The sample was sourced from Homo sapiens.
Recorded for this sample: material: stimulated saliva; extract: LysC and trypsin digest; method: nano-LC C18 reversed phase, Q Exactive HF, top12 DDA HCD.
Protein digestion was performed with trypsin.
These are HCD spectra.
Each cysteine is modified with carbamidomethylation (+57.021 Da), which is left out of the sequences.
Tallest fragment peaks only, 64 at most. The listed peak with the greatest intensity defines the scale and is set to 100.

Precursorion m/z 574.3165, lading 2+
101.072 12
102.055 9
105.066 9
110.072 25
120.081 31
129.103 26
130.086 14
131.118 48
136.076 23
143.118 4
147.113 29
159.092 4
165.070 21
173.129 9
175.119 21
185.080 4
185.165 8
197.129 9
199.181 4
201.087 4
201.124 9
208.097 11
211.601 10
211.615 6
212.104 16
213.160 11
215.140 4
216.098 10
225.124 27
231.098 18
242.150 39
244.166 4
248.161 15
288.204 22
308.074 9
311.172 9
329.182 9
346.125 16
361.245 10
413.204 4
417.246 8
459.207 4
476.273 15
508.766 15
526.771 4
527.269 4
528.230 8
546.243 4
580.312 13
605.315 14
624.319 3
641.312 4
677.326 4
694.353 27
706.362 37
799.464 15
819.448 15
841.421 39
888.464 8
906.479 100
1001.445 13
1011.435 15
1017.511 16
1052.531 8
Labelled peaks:
147.113 y1
248.161 y2
361.245 y3
476.273 y4
605.315 y5
706.362 y6
819.448 y7
906.479 y8
242.150 b2
329.182 b3
129.103 y1-H2O
130.086 y1-NH3
888.464 y8-H2O
1017.511 y9-NH3
508.766 y9-H2O 2+
225.124 b2-NH3
311.172 b3-H2O
346.125 int. TEN(+0.98)
459.207 int. LTEN(+0.98)
101.072 Q immonium
102.055 E immonium
Proposed peptide: LQSLTEN(+0.98)LTK (0.99)
Mods: deamidation on N7
Calculated mass: 1146.6132 Da
Mass error: +4.6 ppm
Explained intensity: 46%
Cleavages seen: 8 of 9
Taxon: Homo sapiens
Observed mass: 1146.618 Da
Stretches of unproven order: L1-Q2